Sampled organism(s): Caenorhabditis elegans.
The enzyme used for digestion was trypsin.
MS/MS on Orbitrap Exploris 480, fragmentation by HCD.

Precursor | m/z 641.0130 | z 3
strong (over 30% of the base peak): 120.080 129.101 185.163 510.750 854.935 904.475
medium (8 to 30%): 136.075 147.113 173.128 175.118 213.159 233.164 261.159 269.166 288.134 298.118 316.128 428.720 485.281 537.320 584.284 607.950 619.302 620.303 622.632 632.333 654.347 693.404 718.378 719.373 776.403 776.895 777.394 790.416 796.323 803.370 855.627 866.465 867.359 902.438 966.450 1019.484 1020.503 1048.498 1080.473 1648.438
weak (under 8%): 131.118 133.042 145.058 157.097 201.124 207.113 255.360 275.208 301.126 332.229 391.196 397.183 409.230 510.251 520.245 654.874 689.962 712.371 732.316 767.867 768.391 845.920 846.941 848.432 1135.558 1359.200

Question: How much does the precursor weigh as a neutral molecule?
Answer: Subtract 1.00728 from the m/z and multiply the result by 3: 1920.017 Da.

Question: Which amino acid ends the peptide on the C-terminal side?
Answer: Lysine, written K.

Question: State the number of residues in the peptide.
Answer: 17 amino acid residues.

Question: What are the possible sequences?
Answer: IVGVEESNKVYELEGKK, probability 99%

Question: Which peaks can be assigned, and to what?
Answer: y1-H2O (129.10); imm Y (136.08); y1 (147.11); a2 (185.16); b2 (213.16); y2 (275.21); y3 (332.23); y12^2 (712.37); y13-NH3^2 (768.39); y13^2 (776.90); y13^2 13C (777.39); y15^2 (854.94); y7 (866.47); y16^2 (904.48)

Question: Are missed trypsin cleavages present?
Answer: The count is 2, after K9 and K16.

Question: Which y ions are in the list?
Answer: y1, y2, y3, y7, y12, y13, y15 and y16.